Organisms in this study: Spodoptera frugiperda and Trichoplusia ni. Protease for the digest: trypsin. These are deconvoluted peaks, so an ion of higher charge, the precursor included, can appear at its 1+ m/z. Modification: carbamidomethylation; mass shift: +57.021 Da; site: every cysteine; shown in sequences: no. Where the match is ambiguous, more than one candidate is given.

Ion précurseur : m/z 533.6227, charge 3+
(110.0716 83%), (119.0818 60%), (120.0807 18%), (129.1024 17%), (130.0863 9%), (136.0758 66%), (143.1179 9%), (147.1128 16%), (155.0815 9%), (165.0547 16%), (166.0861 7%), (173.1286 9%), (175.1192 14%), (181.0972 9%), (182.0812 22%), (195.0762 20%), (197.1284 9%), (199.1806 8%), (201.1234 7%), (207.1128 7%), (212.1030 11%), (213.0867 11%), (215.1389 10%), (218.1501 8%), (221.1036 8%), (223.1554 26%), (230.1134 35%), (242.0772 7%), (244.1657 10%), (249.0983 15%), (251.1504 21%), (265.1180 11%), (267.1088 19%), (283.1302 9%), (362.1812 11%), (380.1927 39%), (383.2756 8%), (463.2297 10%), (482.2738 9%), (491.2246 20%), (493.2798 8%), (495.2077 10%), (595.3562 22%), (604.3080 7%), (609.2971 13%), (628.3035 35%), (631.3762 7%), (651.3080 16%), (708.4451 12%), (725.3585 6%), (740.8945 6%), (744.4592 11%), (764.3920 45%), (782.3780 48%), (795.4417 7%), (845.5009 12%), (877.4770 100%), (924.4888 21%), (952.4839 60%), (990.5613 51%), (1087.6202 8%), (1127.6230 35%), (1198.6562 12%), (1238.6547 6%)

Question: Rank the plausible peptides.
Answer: TQLEHILLRPDTY
Probability correct: 99%
Close rivals: none in contention

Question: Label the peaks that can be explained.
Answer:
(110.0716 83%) [Imm-H], (119.0818 60%) [none], (120.0807 18%) [none], (129.1024 17%) [none], (130.0863 9%) [none], (136.0758 66%) [Imm-Y], (143.1179 9%) [none], (147.1128 16%) [none], (155.0815 9%) [none], (165.0547 16%) [none], (166.0861 7%) [none], (173.1286 9%) [none], (175.1192 14%) [none], (181.0972 9%) [none], (182.0812 22%) [y1], (195.0762 20%) [none], (197.1284 9%) [none], (199.1806 8%) [none], (201.1234 7%) [none], (207.1128 7%) [none], (212.1030 11%) [b2-H2O], (213.0867 11%) [b2-NH3], (215.1389 10%) [none], (218.1501 8%) [none], (221.1036 8%) [none], (223.1554 26%) [internal HI-CO], (230.1134 35%) [b2], (242.0772 7%) [none], (244.1657 10%) [none], (249.0983 15%) [internal EH-H2O], (251.1504 21%) [internal HI], (265.1180 11%) [y2-H2O], (267.1088 19%) [internal EH], (283.1302 9%) [y2], (362.1812 11%) [internal LEH-H2O], (380.1927 39%) [internal LEH], (383.2756 8%) [internal LLR], (463.2297 10%) [none], (482.2738 9%) [internal LRPD], (491.2246 20%) [none], (493.2798 8%) [internal LEHI], (495.2077 10%) [y4], (595.3562 22%) [none], (604.3080 7%) [none], (609.2971 13%) [b5], (628.3035 35%) [none], (631.3762 7%) [none], (651.3080 16%) [y5], (708.4451 12%) [none], (725.3585 6%) [none], (740.8945 6%) [y12-NH3^2+], (744.4592 11%) [none], (764.3920 45%) [y6], (782.3780 48%) [none], (795.4417 7%) [none], (845.5009 12%) [none], (877.4770 100%) [y7], (924.4888 21%) [none], (952.4839 60%) [none], (990.5613 51%) [y8], (1087.6202 8%) [b9-NH3], (1127.6230 35%) [y9], (1198.6562 12%) [none], (1238.6547 6%) [y10-H2O]

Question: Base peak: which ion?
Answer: You are looking at y7 at m/z 877.4770, which corresponds to the last 7 residues (LLRPDTY), charge 1+.